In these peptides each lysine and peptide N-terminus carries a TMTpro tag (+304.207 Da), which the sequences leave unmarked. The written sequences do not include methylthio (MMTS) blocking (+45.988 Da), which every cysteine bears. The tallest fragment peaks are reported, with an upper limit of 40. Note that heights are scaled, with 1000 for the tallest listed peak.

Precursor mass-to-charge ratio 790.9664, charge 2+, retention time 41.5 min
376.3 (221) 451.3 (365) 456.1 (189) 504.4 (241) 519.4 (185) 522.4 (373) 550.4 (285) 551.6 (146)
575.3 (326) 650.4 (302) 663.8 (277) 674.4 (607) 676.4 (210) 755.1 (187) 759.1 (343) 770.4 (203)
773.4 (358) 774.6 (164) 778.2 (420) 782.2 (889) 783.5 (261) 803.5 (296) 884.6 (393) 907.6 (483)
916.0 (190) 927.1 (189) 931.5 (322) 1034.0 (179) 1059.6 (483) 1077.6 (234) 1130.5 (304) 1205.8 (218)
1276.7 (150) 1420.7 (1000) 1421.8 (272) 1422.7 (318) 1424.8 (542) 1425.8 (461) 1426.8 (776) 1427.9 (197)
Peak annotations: 451.3 -> y1 | 522.4 -> y2 | 650.4 -> y3 | 907.6 -> y5 | 1077.6 -> y7 | 1205.8 -> y8 | 376.3 -> b1 | 575.3 -> b3 | 674.4 -> b4 | 803.5 -> b5 | 931.5 -> b6 | 1059.6 -> b7 | 1130.5 -> b8 | 504.4 -> b2 or y2-H2O | 782.2 -> p-H2O^2
Top hit: AQAVEQQAK
Match confidence: secure, 99%
Modifications: only the fixed ones | Formula: C56[13C]14H119N15[15N]4O21 | Calculated mass: 1579.9179 Da | Precursor mass error: +0.2 ppm | Intensity explained: 42% | Backbone bonds with an ion: 8 of 8 | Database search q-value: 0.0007 | Protein match: Nucleosome-remodeling factor subunit BPTF (BPTF, Q12830) | Position in protein: 2035-2043 | Organism: Homo sapiens | Neutral mass: 1579.918 Da

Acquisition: The analysed material came from Homo sapiens. Experimental condition: strain: neuroblastoma cell line expressing inducible ALK-BirA*; material: cells; extract: streptavidin pull-down of biotinylated proteins. Enzyme: trypsin. Fragment spectra were generated by CID and measured on Orbitrap Fusion Lumos. Low-resolution MS/MS; allow 0.5 m/z on fragment masses.